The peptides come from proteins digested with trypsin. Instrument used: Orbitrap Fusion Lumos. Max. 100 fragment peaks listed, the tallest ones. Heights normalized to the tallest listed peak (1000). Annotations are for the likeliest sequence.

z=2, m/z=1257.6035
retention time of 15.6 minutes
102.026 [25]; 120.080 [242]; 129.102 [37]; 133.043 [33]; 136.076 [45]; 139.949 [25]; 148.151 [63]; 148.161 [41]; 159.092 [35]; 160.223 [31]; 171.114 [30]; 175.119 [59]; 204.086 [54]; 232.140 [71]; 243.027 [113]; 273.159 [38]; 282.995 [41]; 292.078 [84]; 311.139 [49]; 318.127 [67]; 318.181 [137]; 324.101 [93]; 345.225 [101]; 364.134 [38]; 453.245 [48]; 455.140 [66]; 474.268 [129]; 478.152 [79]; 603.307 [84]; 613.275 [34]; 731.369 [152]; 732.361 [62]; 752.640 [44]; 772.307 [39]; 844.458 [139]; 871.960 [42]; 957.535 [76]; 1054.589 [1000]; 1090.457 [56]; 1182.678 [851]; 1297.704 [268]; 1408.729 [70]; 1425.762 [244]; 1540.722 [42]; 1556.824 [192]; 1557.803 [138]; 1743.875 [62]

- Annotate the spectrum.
  - y(1) +R, 175.119
- y(2) +G, 232.140
- y(3) +L, 345.225
- y(4) +E, 474.268
- y(5) +E, 603.307
- y(6) +Q, 731.369
- y(7) +L, 844.458
- y(8) +L, 957.535
- y(9) +P, 1054.589
- y(10) +K, 1182.678
- y(11) +D, 1297.704
- y(12) +Q, 1425.762
- y(13) +M, 1556.824
- y(14)²⁺ +W, 871.960
- b(2) +GL, 171.114
- b(3) +F, 318.181
- b(6) +YC(cam)M, 772.307
- y(12)-NH3, 1408.729
- C(cam)M internal, 292.078
- FY internal, 311.139
- MW internal, 318.127
- YC(cam) internal, 324.101
- YC(cam)M internal, 455.140
- F immonium, 120.080
- C(cam) immonium, 133.043
- Y immonium, 136.076
- W immonium, 159.092

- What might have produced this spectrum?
  GLFYC(cam)MWMQDKPLLQEELGR 0.99

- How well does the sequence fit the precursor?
  Error +0.8 ppm vs. calculated m/z 1257.6025.

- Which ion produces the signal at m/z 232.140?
  m/z 232.140 is assigned as y(2), that is, the last 2 residues (GR), charge 1+.

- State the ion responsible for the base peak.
  The ion y(9) gives the peak at m/z 1054.589; it corresponds to the last 9 residues (PLLQEELGR), charge 1+.